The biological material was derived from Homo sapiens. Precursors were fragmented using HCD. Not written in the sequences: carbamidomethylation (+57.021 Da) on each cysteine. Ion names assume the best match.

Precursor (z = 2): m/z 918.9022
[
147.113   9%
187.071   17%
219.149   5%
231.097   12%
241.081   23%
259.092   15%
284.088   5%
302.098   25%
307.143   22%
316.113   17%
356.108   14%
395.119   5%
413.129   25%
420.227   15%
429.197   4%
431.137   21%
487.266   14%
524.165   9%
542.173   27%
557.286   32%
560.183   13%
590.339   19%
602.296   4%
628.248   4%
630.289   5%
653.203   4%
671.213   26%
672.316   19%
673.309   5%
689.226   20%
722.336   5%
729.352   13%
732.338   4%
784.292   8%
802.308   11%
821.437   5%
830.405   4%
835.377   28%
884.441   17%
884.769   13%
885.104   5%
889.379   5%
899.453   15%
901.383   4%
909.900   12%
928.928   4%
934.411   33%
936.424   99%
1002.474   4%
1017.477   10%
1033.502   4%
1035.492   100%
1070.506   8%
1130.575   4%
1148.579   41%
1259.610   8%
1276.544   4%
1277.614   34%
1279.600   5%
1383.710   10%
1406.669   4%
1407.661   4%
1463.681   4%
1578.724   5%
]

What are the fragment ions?
m/z 147.113: y1
m/z 307.143: y2
m/z 420.227: y3
m/z 557.286: y4
m/z 672.316: y5
m/z 835.377: y6
m/z 936.424: y7
m/z 1035.492: y8
m/z 1148.579: y9
m/z 1277.614: y10
m/z 1406.669: y11
m/z 1463.681: y12
m/z 732.338: y12++
m/z 1578.724: y13
m/z 259.092: b2
m/z 431.137: b4
m/z 560.183: b5
m/z 689.226: b6
m/z 802.308: b7
m/z 901.383: b8
m/z 1017.477: y8-H2O
m/z 1130.575: y9-H2O
m/z 1259.610: y10-H2O
m/z 241.081: b2-H2O
m/z 356.108: b3-H2O
m/z 413.129: b4-H2O
m/z 542.173: b5-H2O
m/z 671.213: b6-H2O
m/z 784.292: b7-H2O
m/z 231.097: a2
m/z 909.900: p-H2O++
m/z 187.071: internal GE
m/z 284.088: internal EDG-H2O
m/z 302.098: internal EDG
m/z 316.113: internal GEE
m/z 429.197: internal GEEI
m/z 1407.661: y11 13C

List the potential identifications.
EEDGEEIVTYDHLCK
Confidence: 0.99

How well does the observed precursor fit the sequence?
The calculated value is m/z 918.9015, and the resulting error is +0.8 ppm.

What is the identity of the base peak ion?
m/z 1035.492 represents y8, namely the last 8 residues (VTYDHLCK), charge 1+.

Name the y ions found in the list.
y1, y2, y3, y4, y5, y6, y7, y8, y9, y10, y11, y12 and y13.